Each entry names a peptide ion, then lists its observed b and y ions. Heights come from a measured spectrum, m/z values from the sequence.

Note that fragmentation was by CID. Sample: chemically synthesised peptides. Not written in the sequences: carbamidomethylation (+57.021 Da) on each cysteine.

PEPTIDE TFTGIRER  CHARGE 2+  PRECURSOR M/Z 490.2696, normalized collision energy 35
[805.420, 100%] [b7]
[175.119, 63%] [y1]
[366.212, 54%] [y6++]
[460.263, 54%] [y3]
[439.746, 46%] [y7++]
[731.416, 37%] [y6]
[249.123, 34%] [b2]
[676.378, 24%] [b6]
[630.368, 19%] [y5]
[304.162, 18%] [y2]
[315.688, 15%] [y5++]
[350.171, 12%] [b3]
[403.214, 11%] [b7++]
[573.347, 11%] [y4]
[407.193, 8%] [b4]
[287.177, 7%] [y4++]
[338.692, 5%] [b6++]
[520.277, 5%] [b5]
[878.484, 2%] [y7]

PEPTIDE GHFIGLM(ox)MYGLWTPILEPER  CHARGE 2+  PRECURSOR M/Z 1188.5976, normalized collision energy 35
[853.478, 100%] [y7]
[954.525, 73%] [y8]
[1140.605, 57%] [y9]
[1310.710, 49%] [y11]
[1422.670, 39%] [b12]
[1523.717, 31%] [b13]
[1236.590, 27%] [b11]
[1066.485, 25%] [b9]
[1473.774, 24%] [y12]
[401.214, 23%] [y3]
[1620.770, 18%] [b14]
[756.425, 17%] [y6]
[1751.849, 16%] [y14]
[1921.955, 16%] [y16]
[1253.689, 15%] [y10]
[1123.506, 15%] [b10]
[625.346, 15%] [b6]
[643.341, 15%] [y5]
[1975.981, 15%] [b17]
[903.422, 15%] [b8]
[530.257, 14%] [y4]
[1846.938, 8%] [b16]
[512.262, 8%] [b5]
[1733.854, 5%] [b15]
[455.240, 5%] [b4]
[342.156, 5%] [b3]
[1864.934, 4%] [y15]
[1160.087, 2%] [y19++]
[627.348, 1%] [y10++]
[772.381, 1%] [b7]
[961.481, 1%] [y16++]
[1604.814, 1%] [y13]
[1018.023, 1%] [y17++]
[562.257, 1%] [b10++]
[876.428, 1%] [y14++]
[988.494, 1%] [b17++]
[762.362, 1%] [b13++]
[810.889, 1%] [b14++]
[932.970, 1%] [y15++]
[1037.021, 1%] [b18++]
[923.973, 1%] [b16++]
[737.390, 1%] [y12++]

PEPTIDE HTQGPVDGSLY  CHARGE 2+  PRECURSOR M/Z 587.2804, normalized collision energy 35
[496.743, 100%] [b10++]
[992.480, 89%] [b10]
[879.396, 76%] [b9]
[620.315, 74%] [b6]
[554.246, 51%] [y5]
[295.165, 30%] [y2]
[182.081, 25%] [y1]
[440.201, 23%] [b9++]
[735.342, 21%] [b7]
[439.219, 12%] [y4]
[792.363, 10%] [b8]
[807.388, 7%] [y8]
[750.367, 6%] [y7]
[424.194, 5%] [b4]
[396.685, 4%] [b8++]
[367.172, 4%] [b3]
[382.197, 3%] [y3]
[310.661, 2%] [b6++]
[368.175, 2%] [b7++]
[239.114, 1%] [b2]
[521.247, 1%] [b5]
[261.127, 1%] [b5++]
[935.447, 1%] [y9]
[653.314, 1%] [y6]
[1036.495, 1%] [y10]

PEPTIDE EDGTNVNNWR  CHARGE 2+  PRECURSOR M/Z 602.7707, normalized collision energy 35
[589.284, 100%] [y4]
[688.353, 29%] [y5]
[802.395, 27%] [y6]
[361.198, 24%] [y2]
[475.241, 24%] [y3]
[960.465, 8%] [y8]
[175.119, 7%] [y1]
[616.257, 7%] [b6]
[517.189, 6%] [b5]
[1030.422, 6%] [b9]
[538.249, 4%] [y9++]
[403.146, 4%] [b4]
[452.225, 3%] [y7++]
[903.443, 3%] [y7]
[844.343, 3%] [b8]
[245.077, 3%] [b2]
[730.300, 3%] [b7]
[1075.492, 1%] [y9]
[302.098, 1%] [b3]